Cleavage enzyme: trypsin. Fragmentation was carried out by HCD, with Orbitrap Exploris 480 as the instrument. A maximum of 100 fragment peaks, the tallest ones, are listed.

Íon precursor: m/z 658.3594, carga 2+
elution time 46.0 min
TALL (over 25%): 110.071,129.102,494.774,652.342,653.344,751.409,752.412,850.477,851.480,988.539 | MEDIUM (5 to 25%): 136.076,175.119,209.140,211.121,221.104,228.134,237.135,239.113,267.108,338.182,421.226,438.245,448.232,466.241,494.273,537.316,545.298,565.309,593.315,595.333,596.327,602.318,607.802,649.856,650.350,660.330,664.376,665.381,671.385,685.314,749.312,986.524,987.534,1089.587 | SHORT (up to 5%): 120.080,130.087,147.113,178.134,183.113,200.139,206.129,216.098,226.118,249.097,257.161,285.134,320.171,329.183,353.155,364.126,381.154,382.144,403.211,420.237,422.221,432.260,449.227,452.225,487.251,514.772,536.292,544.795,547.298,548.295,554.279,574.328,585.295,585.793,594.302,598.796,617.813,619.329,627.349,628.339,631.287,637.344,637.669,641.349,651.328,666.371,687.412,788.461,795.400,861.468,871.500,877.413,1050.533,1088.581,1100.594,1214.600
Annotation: 175.119: y1, 432.260: y4, 652.342: y6, 751.409: y7, 850.477: y8, 987.534: y9, 494.273: y9^2, 1088.581: y10, 544.795: y10^2, 228.134: b2, 329.183: b3, 466.241: b4, 565.309: b5, 664.376: b6, 257.161: y2-17, 448.232: b4-18, 547.298: b5-18, 200.139: a2, 438.245: a4, 537.316: a5, 320.171: internal THV-18, 338.182: internal THV, 353.155: internal NTH, 452.225: internal NTHV, 110.071: H immonium, 136.076: Y immonium
Ranked matches: {"LNTHVVGYSAVR": 0.99}
PTMs: none
Chemical formula: C58H94N18O17
Mass error: -0.1 ppm
Bonds covered: 7 of 11
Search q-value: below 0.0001
From protein: ATP-dependent Clp protease ATP-binding subunit ClpX (clpX, A0A414L2L5)
Protein positions: 263-274